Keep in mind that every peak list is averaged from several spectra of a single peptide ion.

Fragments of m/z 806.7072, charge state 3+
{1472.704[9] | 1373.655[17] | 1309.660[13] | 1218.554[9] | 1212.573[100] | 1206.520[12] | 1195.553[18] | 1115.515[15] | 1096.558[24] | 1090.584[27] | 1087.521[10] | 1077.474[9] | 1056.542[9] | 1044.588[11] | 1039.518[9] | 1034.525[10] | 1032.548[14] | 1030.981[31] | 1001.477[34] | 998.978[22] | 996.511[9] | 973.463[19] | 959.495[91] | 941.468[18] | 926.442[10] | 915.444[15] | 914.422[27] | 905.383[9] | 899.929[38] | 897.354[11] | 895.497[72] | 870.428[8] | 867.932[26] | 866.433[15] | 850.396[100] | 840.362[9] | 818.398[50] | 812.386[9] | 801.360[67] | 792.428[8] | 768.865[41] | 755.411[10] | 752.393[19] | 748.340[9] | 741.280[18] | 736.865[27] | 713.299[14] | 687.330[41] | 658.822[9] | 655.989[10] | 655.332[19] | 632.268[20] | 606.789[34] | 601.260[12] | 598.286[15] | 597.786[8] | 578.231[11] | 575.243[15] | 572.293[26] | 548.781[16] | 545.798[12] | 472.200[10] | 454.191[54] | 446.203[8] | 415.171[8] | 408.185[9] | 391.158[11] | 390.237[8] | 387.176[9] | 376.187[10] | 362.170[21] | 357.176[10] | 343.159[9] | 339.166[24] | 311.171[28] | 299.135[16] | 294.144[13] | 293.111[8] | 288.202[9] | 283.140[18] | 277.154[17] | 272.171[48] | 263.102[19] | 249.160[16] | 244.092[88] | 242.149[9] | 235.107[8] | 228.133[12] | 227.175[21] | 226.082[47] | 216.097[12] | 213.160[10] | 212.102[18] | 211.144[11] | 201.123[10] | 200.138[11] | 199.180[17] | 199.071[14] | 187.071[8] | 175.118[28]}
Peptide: EN[+0.9840]IDFVYYGGYHPEM[+15.9949]GQILR - 99%
PTMs: deamidation on N2 and oxidation on M15; Chemical formula: C110H156N26O34S; Calculated mass: 2417.0998 Da; Matched intensity: 37%; Protein: Leu/Ile/Val-binding protein (livJ, P0AD96); Protein positions: 215-234; Protein's organism: Escherichia coli; Order taken from the database: E1-N2, G10-Y11, P13-I18
Peaks accounted for: y1+ (175.118); y2+ (288.202); y8+ (959.495); y9+ (1096.558); y9++ (548.781); y11++ (658.822); y12+ (1373.655); y12++ (687.330); y13++ (768.865); y14++ (850.396); y15++ (899.929); y16++ (973.463); y17++ (1030.981); y18++ (1087.521); y8-CH4SO+ (895.497); y9-CH4SO+ (1032.548); y12-CH4SO+ (1309.660); y12-CH4SO++ (655.332); y13-CH4SO++ (736.865); y14-CH4SO++ (818.398); y15-CH4SO++ (867.932); y16-CH4SO++ (941.468); y17-CH4SO++ (998.978); int DFV (362.170); int IDF (376.187); int GGYH (415.171); int M[+15.9949]GQI (446.203)

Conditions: Material from Escherichia coli was analysed. Fragmentation mode: HCD.